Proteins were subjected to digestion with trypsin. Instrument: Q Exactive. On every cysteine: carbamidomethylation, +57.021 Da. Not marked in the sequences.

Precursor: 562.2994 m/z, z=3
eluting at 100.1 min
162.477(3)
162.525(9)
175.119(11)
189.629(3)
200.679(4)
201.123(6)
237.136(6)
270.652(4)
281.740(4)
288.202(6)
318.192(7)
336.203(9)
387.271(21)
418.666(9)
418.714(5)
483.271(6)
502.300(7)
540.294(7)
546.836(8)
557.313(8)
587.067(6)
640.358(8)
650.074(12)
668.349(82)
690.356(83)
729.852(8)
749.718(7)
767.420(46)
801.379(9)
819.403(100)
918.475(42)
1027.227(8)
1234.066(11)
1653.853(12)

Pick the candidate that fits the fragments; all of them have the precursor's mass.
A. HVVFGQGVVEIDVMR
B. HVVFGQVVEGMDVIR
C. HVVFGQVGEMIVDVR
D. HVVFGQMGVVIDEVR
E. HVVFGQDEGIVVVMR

B
The b and y ions that match come to 8 for A, 14 for B, 9 for C, 7 for D and 8 for E.

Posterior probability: 99%
Fragment matches: y7 (819.403) | y6 (690.356) | b6 (668.349) | b7 (767.420) | y8 (918.475) | y3 (387.271) | y1 (175.119) | b3 (336.203) | y7-H2O (801.379) | a6 (640.358) | y4 (502.300) | b3-H2O (318.192) | b5 (540.294) | y2 (288.202) | b2 (237.136) | b4 (483.271) | b5(2+) (270.652)